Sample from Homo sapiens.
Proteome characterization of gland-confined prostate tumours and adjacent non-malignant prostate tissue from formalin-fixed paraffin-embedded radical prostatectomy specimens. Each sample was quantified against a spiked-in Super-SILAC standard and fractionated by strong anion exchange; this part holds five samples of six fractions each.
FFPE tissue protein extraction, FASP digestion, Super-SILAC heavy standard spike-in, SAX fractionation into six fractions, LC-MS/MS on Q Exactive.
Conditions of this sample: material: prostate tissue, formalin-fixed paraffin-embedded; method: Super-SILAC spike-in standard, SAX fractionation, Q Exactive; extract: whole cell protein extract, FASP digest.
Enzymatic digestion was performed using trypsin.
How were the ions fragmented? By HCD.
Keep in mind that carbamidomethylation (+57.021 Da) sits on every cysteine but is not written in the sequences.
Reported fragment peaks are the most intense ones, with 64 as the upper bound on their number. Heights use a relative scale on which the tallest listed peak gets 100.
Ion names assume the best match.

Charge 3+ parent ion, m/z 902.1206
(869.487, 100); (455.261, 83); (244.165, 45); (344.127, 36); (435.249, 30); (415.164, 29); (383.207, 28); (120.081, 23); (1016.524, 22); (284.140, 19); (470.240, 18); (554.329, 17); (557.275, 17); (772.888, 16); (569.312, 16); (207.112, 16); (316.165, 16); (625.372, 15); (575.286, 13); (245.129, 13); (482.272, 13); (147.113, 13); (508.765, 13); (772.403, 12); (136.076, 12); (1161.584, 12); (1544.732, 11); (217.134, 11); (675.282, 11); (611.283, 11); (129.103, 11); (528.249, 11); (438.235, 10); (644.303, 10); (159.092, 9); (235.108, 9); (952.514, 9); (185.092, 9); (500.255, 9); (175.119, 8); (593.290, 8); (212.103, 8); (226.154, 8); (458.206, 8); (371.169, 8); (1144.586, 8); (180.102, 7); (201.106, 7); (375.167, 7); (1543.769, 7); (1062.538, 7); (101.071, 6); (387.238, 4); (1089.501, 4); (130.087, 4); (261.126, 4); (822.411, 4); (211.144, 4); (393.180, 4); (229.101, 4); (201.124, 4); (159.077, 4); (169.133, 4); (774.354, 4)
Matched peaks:
- 147.113: y1 +K
- 244.165: y2 +P
- 455.261: y4 +PN
- 554.329: y5 +V
- 625.372: y6 +A
- 869.487: y8 +PF
- 435.249: y8 2+
- 1016.524: y9 +M[Oxidation]
- 508.765: y9 2+
- 1543.769: y14
- 235.108: b2 +SF
- 393.180: b4 +GT
- 593.290: b6 +TV
- 1062.538: b10
- 1161.584: b11 +V
- 129.103: y1-H2O
- 130.087: y1-NH3
- 226.154: y2-H2O
- 438.235: y4-NH3
- 500.255: y9-NH3 2+
- 375.167: b4-H2O
- 575.286: b6-H2O
- 207.112: a2
- 159.077: int(GT)
- 185.092: int(SP)
- 201.106: int(PM-CO)
- 201.124: int(TV)
- 212.103: int(PN)
- 217.134: int(PF-CO)
- 229.101: int(PM)
- 245.129: int(PF)
- 261.126: int(LM[Oxidation])
- 284.140: int(PW)
- 316.165: int(PFA)
- 344.127: int(PMD)
- 371.169: int(SPW)
- 383.207: int(PWV)
- 415.164: int(PMDA)
- 470.240: int(VSPW)
- 528.249: int(PMDAL)
- 675.282: int(PMDALM[Oxidation])
- 120.081: immonium F
- 159.092: immonium W
First choice: SFGTTVSPWVVPMDALM[Oxidation]PFAVPNPK
Est. probability: 99%
PTMs: oxidation on M17
Molecular formula: C126H190N28O34S2
Monoisotopic mass: 2703.3441 Da
Error: -1.5 ppm
Protein match: Fumarylacetoacetase (FAH, P16930)
Location: 254-278
Taxon: Homo sapiens
Precursor neutral mass: 2703.340 Da
Residues whose order the peaks leave open: S1-F2, G3-T4, T5-V6, S7-V10, P12-L16, P18-F19, P22-N23